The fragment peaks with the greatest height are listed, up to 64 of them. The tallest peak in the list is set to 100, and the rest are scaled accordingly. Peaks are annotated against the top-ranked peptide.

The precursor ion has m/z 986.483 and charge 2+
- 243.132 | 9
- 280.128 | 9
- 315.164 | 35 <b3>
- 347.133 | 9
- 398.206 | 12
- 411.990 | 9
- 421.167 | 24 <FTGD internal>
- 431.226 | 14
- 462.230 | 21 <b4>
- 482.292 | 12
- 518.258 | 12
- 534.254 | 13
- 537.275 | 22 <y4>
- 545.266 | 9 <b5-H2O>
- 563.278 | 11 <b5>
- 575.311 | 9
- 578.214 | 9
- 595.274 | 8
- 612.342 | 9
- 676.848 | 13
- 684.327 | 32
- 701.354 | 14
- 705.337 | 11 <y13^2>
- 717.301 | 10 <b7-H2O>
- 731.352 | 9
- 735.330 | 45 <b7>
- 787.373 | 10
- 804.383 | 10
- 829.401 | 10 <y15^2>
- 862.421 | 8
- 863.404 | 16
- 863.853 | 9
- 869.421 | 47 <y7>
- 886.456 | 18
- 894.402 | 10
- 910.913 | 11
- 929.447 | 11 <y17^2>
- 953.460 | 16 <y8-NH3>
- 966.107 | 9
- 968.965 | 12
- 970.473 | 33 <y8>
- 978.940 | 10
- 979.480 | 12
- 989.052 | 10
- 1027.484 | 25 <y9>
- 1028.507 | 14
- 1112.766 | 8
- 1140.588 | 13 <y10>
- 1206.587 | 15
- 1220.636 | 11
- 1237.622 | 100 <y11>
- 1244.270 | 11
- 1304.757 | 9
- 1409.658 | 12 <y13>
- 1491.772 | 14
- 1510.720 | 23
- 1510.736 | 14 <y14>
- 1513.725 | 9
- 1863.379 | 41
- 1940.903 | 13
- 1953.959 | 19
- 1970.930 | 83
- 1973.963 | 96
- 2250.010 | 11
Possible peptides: {"NSLFTGDPLGTGQFSFQR": "99%"}
Theoretical neutral mass: 1970.9486 Da | Explained intensity: 39% | Bond coverage: 10 of 17 | Protein: Sec1 family domain-containing protein 1 (Scfd1, Q8BRF7) | Position in protein: 235-252 | Protein's organism: Mus musculus | Neutral mass: 1970.951 Da | Order not shown by the fragments: S2-L3, G6-D7, G12-F14, S15-R18

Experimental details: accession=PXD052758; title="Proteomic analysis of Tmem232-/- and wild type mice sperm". The sample was obtained from Mus musculus. Sample details: material: sperm from caudal epididymis; time: 8 weeks old; multiplexed genotypes: Tmem232 knockout and wild type. Peptides were produced with trypsin as the protease. The experiment used timsTOF Pro as its mass spectrometer. Multiply charged fragments may be listed at their singly charged m/z, since the data were charge-deconvoluted.